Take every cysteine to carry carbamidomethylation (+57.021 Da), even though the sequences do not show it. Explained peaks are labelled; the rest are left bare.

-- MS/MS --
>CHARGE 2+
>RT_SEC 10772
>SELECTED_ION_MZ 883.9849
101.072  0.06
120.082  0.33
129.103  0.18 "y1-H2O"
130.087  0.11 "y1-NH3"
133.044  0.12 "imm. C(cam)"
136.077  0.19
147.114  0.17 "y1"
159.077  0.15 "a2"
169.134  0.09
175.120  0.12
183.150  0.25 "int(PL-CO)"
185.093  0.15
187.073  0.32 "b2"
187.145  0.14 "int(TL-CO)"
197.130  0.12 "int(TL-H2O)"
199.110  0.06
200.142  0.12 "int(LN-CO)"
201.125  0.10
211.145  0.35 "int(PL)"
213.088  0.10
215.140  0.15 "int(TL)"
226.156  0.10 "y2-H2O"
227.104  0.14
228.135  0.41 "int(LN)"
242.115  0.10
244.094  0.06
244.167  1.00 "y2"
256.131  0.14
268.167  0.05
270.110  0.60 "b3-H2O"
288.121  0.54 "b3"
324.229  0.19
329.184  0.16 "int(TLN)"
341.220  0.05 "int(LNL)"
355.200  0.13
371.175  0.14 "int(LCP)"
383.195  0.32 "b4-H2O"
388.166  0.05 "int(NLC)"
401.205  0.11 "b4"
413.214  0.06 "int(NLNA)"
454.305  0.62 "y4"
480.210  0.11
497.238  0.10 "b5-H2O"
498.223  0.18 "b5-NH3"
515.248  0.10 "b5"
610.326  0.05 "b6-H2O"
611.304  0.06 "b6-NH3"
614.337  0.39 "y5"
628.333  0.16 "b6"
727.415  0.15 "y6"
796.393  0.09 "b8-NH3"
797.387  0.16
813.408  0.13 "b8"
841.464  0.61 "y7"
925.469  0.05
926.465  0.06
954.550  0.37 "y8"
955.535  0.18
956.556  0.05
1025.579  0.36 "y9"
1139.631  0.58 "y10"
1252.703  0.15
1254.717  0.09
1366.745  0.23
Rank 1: DATLNLNAINLCPLPK [secure]
Modifications: only the fixed ones; Elemental formula: C77H131N21O24S; Mass error: +8.8 ppm; Source protein: Fructose-bisphosphate aldolase B (ALDOB, P05062); Location: 279-294; Observed mass: 1765.955 Da; Stretches of unproven order: D1-A2, P13-L14

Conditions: The sample material stems from Homo sapiens. Recorded for this sample: method: Q Exactive, LC-MS/MS. MS/MS fragmentation: HCD.